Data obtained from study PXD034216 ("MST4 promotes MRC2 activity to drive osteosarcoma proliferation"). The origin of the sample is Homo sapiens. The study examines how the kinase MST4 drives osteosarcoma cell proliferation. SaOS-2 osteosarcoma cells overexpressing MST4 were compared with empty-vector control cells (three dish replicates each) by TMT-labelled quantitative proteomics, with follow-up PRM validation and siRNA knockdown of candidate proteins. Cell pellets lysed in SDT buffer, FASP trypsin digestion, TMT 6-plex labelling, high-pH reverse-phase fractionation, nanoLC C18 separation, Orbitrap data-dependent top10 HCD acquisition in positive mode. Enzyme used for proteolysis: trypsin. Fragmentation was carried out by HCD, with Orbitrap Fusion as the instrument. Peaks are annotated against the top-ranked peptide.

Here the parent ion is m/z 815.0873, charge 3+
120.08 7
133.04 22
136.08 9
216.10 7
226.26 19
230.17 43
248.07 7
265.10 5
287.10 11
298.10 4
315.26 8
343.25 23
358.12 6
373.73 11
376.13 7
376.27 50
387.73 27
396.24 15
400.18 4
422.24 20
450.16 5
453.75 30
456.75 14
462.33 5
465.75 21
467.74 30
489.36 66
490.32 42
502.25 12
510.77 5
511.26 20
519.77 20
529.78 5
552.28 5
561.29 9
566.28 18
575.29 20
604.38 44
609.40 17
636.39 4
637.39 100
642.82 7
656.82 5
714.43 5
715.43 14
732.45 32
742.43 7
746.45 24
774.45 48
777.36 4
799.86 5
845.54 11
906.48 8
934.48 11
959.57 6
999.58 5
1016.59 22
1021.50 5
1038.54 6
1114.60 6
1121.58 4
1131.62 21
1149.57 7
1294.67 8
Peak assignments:
376.27	y1
489.36	y2
604.38	y3
732.45	y4
845.54	y5
959.57	y6
1016.59	y7
1131.62	y8
1294.67	y9
343.25	b1
490.32	b2
637.39	b3
774.45	b4
387.73	b4²⁺
934.48	b5
467.74	b5²⁺
1021.50	b6
511.26	b6²⁺
1149.57	b7
575.29	b7²⁺
656.82	b8²⁺
799.86	b11²⁺
714.43	y4-H2O
715.43	y4-NH3
1114.60	y8-NH3
502.25	b6-H2O²⁺
566.28	b7-H2O²⁺
315.26	a1
462.33	a2
609.40	a3
746.45	a4
906.48	a5
1121.58	a7
216.10	int SQ
248.07	int C(cam)S
287.10	int N(deam)GN
298.10	int HC(cam)
358.12	int C(cam)SQ-H2O
376.13	int C(cam)SQ
400.18	int N(deam)GNL
450.16	int YN(deam)GN
120.08	imm F
133.04	imm C(cam)
136.08	imm Y
230.17	whole tag
Peptide: (tmt)-LFFHC(cam)SQYN(deam)GNLQDLK(tmt)
Chance of being right: 99%
Modifications: a TMT 6/10/11-plex tag on the N-terminus, carbamidomethylation on C5, deamidation on N9 and a TMT 6/10/11-plex tag on K16; Calculated mass: 2442.2408 Da; Error: -0.3 ppm; Intensity explained: 80%; Bonds covered: 15 of 15; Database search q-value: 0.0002; From protein: Cold shock domain-containing protein E1 (CSDE1, O75534); Location: 49-64; Measured neutral mass: 2442.240 Da